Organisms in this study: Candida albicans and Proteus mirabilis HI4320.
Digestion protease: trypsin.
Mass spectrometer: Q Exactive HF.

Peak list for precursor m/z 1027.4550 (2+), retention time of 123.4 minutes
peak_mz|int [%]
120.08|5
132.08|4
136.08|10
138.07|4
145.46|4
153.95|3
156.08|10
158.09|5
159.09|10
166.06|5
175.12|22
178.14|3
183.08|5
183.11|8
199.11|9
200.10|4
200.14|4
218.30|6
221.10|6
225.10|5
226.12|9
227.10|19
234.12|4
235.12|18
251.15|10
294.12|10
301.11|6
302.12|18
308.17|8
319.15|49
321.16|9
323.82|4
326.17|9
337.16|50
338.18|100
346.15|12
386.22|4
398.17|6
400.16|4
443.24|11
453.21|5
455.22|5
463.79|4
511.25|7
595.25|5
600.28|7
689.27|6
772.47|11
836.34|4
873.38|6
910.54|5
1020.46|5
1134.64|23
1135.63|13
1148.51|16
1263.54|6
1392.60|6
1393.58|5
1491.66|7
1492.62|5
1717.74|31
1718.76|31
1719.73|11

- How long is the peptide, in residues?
  The peptide is 16 residues long.

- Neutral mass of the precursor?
  The expression (m/z − 1.00728) × 2 evaluates to 2052.895 Da.

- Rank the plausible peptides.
  AQHPEVEDQFSWFDYR, probability 0.99

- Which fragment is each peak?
  175.12 -> y1+, 338.18 -> y2+, 453.21 -> y3+, 600.28 -> y4+, 873.38 -> y6+, 1020.46 -> y7+, 1148.51 -> y8+, 1263.54 -> y9+, 1392.60 -> y10+, 1491.66 -> y11+, 1717.74 -> y13+, 200.10 -> b2+, 337.16 -> b3+, 158.09 -> y1-NH3+, 321.16 -> y2-NH3+, 183.08 -> b2-NH3+, 319.15 -> b3-H2O+, 199.11 -> int. PE-CO, 227.10 -> int. PE, 235.12 -> int. HP, 326.17 -> int. PEV, 455.22 -> int. PEVE, 120.08 -> imm(F), 136.08 -> imm(Y), 159.09 -> imm(W)

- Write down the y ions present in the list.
  y1, y2, y3, y4, y6, y7, y8, y9, y10, y11 and y13.

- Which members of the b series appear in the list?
  b2 and b3.